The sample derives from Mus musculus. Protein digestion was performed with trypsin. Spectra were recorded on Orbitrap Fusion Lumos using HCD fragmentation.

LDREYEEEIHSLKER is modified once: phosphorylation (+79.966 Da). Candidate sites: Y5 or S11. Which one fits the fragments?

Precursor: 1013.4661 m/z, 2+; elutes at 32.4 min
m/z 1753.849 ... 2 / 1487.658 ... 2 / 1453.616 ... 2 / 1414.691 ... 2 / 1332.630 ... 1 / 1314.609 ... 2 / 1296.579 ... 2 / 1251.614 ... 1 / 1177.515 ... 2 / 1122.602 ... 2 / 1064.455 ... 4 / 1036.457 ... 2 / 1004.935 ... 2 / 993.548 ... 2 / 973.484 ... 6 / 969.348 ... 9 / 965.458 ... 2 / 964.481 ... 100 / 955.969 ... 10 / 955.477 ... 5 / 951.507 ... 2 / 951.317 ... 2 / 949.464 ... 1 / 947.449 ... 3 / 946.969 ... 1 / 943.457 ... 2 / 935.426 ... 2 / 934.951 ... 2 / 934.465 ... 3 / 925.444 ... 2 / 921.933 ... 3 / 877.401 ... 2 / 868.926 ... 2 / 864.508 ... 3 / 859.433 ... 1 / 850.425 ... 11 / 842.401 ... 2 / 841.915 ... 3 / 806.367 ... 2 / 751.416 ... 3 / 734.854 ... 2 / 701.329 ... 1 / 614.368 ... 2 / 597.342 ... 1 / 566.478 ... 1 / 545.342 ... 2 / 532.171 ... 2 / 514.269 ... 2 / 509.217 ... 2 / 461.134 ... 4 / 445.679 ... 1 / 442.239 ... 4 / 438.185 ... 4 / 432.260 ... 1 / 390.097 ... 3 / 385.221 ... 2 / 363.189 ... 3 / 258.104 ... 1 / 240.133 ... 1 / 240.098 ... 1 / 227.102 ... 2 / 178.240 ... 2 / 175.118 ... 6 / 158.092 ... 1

The location is S11: LDREYEEEIHS(+79.97)LKER. b(6) at 806.367, b(8) at 1064.455 and b(10) at 1314.609 can be matched with the modification on S11, but not with it on Y5.

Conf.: confident
Peaks accounted for: 158.092 y(1)-NH3 | 175.118 y(1) | 385.221 b(3) | 432.260 y(3) | 514.269 b(4) | 545.342 y(4) | 614.368 y(5)-H3PO4 | 751.416 y(6)-H3PO4 | 806.367 b(6) | 850.425 y(13)-H3PO4++ | 864.508 y(7)-H3PO4 | 935.426 b(7) | 964.481 p-H3PO4++ | 993.548 y(8)-H3PO4 | 1004.935 p-NH3++ | 1036.457 a(8) | 1064.455 b(8) | 1122.602 y(9)-H3PO4 | 1177.515 b(9) | 1251.614 y(10)-H3PO4 | 1296.579 b(10)-H2O | 1314.609 b(10) | 1414.691 y(11)-H3PO4 | 1753.849 b(14)-H3PO4